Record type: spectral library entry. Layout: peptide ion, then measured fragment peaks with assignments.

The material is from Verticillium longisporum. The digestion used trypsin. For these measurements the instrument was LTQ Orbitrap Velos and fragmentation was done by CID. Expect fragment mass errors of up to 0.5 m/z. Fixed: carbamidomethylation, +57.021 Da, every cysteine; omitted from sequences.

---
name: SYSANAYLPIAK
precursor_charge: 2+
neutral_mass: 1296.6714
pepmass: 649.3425
moz: [428.33, 631.28, 704.60, 541.51, 567.41, 639.97, 853.19, 1047.32, 740.36, 639.26, 739.55, 1080.40, 636.91, 361.24, 618.97, 617.89, 852.41, 640.97, 526.50, 627.35, 630.33, 594.51, 614.39, 577.04, 632.43, 588.53, 867.36, 320.22, 798.39, 201.13, 388.59, 473.79, 821.79, 457.43, 307.39, 835.28, 889.69, 507.01, 391.50, 897.46]
ab: [100, 99, 87, 79, 78, 57, 55, 52, 49, 46, 45, 40, 40, 36, 36, 33, 31, 30, 29, 27, 26, 24, 24, 23, 22, 22, 21, 20, 19, 19, 19, 19, 19, 19, 19, 19, 19, 18, 18, 18]
annotation: ["y4", null, "y6", "y5", null, "precursor-H2O++", null, "y10", null, null, null, "b10", null, null, null, null, "b8-H2O", null, null, null, null, "b6", null, null, null, null, null, "b3-H2O", null, "y2-NH3", "y7++", null, null, null, null, null, "y8", null, null, null]
Assignment confidence: 0.99